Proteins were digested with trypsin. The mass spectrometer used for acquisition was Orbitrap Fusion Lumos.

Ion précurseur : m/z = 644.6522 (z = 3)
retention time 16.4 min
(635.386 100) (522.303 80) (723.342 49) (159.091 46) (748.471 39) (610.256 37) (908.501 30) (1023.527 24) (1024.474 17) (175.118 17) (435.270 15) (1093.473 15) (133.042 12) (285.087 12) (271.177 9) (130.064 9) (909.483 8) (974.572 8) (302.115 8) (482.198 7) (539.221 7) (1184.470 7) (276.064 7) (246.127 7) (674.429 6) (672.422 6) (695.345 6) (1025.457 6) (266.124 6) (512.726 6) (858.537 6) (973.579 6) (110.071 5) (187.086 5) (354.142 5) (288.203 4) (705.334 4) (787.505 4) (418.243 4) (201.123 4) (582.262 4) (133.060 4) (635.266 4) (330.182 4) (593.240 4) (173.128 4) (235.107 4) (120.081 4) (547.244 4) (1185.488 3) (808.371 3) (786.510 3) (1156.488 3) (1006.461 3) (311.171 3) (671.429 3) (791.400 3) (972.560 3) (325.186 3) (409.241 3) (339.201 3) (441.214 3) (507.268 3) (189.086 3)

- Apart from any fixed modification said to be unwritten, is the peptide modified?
  Yes, it is modified: carbamidomethylation on C10.

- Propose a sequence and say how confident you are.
  - SEHQGALWDC(cam)LLSFIR: 99%

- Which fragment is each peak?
  175.12 (y_1 +R), 288.20 (y_2 +I), 435.27 (y_3 +F), 522.30 (y_4 +S), 635.39 (y_5 +L), 748.47 (y_6 +L), 908.50 (y_7 +C(cam)), 1023.53 (y_8 +D), 354.14 (b_3 +SEH), 482.20 (b_4 +Q), 539.22 (b_5 +G), 610.26 (b_6 +A), 723.34 (b_7 +L), 512.73 (b_9(2+) +WD), 1184.47 (b_10 +C(cam)), 271.18 (y_2-NH3), 418.24 (y_3-NH3), 705.33 (b_7-H2O), 189.09 (a_2), 582.26 (a_6), 695.35 (a_7), 1156.49 (a_10), 173.13 (int LS-CO), 201.12 (int LS), 235.11 (int SF), 266.12 (int HQ), 276.06 (int DC(cam)), 302.12 (int WD), 110.07 (imm. H), 120.08 (imm. F), 133.04 (imm. C(cam)), 159.09 (imm. W)

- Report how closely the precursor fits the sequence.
  The computed m/z is 644.6526; the error is therefore -0.6 ppm.

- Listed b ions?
  b3, b4, b5, b6, b7, b9 and b10.

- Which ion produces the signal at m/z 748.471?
  The signal at m/z 748.471 corresponds to y_6, namely the last 6 residues (LLSFIR), charge 1+.

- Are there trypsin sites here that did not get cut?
  No.